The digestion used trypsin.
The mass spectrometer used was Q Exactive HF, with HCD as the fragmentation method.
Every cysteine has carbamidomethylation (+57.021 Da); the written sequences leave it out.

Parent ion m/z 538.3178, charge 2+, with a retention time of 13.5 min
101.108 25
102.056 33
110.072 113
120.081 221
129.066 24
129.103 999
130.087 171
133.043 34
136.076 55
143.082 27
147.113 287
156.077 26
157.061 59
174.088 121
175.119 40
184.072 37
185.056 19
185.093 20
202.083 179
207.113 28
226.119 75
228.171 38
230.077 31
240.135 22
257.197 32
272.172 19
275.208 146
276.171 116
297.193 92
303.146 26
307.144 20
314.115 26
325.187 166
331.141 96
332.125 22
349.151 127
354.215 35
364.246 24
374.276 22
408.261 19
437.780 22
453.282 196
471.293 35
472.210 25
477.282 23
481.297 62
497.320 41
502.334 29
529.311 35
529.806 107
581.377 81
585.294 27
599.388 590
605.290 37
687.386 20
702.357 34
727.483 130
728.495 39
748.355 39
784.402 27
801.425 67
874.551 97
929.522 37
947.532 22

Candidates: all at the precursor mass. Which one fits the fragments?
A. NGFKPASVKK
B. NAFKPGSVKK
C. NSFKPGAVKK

C, i.e. NSFKPGAVKK. Count the b and y ions that match: 7 for A, 7 for B and 15 for C.

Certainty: firm
Peak assignments: {"imm(K)": 101.108, "imm(F)": 120.081, "internal GA": 129.066, "y1-18": 129.103, "y1-17": 130.087, "y1": 147.113, "a2": 174.088, "b2-18": 184.072, "b2-17": 185.056, "b2": 202.083, "internal PGA": 226.119, "internal VK": 228.171, "y2-18": 257.197, "y2": 275.208, "internal FK": 276.171, "internal PGAV": 325.187, "b3-18": 331.141, "b3-17": 332.125, "b3": 349.151, "internal KPGA": 354.215, "y7(2+)": 364.246, "y3": 374.276, "y8(2+)": 437.780, "internal PGAVK": 453.282, "y9(2+)": 481.297, "y5": 502.334, "parent-18(2+)": 529.311, "parent-17(2+)": 529.806, "y6": 599.388, "b7": 702.357, "y7": 727.483, "b8-17": 784.402, "b8": 801.425, "y8": 874.551, "b9": 929.522}